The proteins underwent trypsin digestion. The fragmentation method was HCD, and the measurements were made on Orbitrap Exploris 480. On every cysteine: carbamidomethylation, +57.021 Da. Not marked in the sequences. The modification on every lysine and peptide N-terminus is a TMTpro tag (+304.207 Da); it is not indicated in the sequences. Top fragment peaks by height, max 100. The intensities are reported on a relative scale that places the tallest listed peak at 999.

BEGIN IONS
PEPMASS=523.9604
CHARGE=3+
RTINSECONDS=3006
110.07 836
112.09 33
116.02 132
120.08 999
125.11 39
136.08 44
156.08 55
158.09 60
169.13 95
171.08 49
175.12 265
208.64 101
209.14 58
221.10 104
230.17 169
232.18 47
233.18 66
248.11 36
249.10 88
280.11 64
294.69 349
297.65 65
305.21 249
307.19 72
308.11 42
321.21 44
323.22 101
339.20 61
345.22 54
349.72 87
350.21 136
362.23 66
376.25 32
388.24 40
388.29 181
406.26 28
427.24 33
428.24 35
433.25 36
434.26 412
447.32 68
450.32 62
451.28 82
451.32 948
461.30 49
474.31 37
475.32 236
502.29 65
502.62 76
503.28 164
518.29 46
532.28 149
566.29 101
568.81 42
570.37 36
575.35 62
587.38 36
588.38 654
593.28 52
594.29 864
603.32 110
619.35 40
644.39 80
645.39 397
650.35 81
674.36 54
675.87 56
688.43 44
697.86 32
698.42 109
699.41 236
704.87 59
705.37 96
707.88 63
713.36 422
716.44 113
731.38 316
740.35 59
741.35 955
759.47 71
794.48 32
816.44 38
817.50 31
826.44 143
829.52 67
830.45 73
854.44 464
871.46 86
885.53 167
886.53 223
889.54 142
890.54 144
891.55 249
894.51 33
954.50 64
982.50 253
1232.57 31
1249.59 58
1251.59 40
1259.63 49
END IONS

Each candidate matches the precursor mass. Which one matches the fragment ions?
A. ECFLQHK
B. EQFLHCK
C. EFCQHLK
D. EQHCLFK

Answer: A
Matched ions (b and y): 11 for A, 3 for B, 5 for C and 3 for D.

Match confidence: near certain
Fragment annotation: 451.32: y(1)+; 588.38: y(2)+; 294.69: y(2)++; 716.44: y(3)+; 829.52: y(4)+; 568.81: y(6)++; 434.26: b(1)+; 594.29: b(2)+; 741.35: b(3)+; 854.44: b(4)+; 982.50: b(5)+; 570.37: y(2)-H2O+; 698.42: y(3)-H2O+; 699.41: y(3)-NH3+; 350.21: y(3)-NH3++; 406.26: a(1)+; 566.29: a(2)+; 713.36: a(3)+; 826.44: a(4)+; 954.50: a(5)+; 518.29: precursor-NH3+++; 280.11: internal CF-CO; 308.11: internal CF; 110.07: H immonium; 120.08: F immonium; 305.21: whole tag